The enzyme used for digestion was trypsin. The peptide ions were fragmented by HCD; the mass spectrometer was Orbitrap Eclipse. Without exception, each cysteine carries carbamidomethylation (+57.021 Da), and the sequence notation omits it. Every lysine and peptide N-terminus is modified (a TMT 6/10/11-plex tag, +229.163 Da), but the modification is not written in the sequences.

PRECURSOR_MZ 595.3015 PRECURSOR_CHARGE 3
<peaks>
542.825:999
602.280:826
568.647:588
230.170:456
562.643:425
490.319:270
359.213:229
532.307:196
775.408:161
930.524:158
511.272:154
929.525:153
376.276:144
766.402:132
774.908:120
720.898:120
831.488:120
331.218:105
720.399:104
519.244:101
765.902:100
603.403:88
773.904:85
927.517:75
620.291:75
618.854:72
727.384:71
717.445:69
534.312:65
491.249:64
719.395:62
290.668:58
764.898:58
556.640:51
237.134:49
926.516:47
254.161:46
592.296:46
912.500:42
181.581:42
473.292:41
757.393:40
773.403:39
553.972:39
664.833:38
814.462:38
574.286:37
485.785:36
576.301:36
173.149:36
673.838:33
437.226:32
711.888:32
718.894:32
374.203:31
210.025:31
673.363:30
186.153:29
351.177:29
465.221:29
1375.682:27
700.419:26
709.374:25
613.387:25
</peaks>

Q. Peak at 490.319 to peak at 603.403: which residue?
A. The distance between the peaks is 113.084, which fits the residue mass of leucine or isoleucine (L/I), 113.084.

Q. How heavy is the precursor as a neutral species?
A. 1782.883 Da, where the mass equals 3 times (m/z − 1.00728).

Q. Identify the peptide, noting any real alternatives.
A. ECT(+79.97)PRNNINK [99%]

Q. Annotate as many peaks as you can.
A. 376.276 = y(1), 490.319 = y(2), 603.403 = y(3), 717.445 = y(4), 831.488 = y(5), 542.825 = y(7)++, 359.213 = b(1), 519.244 = b(2), 473.292 = y(2)-NH3, 700.419 = y(4)-NH3, 814.462 = y(5)-NH3, 485.785 = y(6)-NH3++, 534.312 = y(7)-NH3++, 602.280 = b(3)-H3PO4, 331.218 = a(1), 491.249 = a(2), 562.643 = precursor-H3PO4+++, 254.161 = internal-PR, 709.374 = internal-PRNNIN, 230.170 = intact tag

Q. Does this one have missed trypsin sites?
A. Total missed: 1 (after R5).

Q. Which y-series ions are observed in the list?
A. y1, y2, y3, y4, y5 and y7.